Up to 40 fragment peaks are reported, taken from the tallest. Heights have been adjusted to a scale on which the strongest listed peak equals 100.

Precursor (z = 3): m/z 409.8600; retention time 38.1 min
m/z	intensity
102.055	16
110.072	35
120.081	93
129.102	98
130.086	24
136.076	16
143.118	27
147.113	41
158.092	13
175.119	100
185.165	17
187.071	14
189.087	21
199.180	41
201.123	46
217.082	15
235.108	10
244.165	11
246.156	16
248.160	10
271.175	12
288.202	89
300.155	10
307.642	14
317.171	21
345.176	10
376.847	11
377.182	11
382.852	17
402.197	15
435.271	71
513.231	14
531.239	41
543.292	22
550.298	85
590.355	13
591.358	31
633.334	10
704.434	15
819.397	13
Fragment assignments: 175.12 = y1+ | 288.20 = y2+ | 435.27 = y3+ | 550.30 = y4+ | 345.18 = b3+ | 402.20 = b4+ | 531.24 = b5+ | 158.09 = y1-NH3+ | 271.18 = y2-NH3+ | 633.33 = y5-CH4SO+ | 819.40 = y7-CH4SO+ | 513.23 = b5-H2O+ | 187.07 = internal-EG | 189.09 = internal-SE-CO | 217.08 = internal-SE | 102.06 = immonium E | 120.08 = immonium F
Putative peptide: KSEGEM(+15.99)DFLR (confidence 99%)
Mods: oxidation on M6 | Formula: C51H82N14O19S | Monoisotopic mass: 1226.5601 Da | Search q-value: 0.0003 | Protein match: Eukaryotic translation initiation factor 3 subunit L (Eif3l, Q8QZY1) | Location: 207-216 | Precursor neutral mass: 1226.558 Da | Stretches of unproven order: K1-E3

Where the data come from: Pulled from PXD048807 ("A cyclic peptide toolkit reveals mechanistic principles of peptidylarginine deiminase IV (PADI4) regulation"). This one is from Mus musculus. Sample details: strain: E14 mouse embryonic stem cells; material: cell lysate; genotype: stable expression of human PADI4; extract: cyclic peptide pull-down. Digestion protease: trypsin. Peptides were fragmented with HCD and the spectra were recorded on Q Exactive.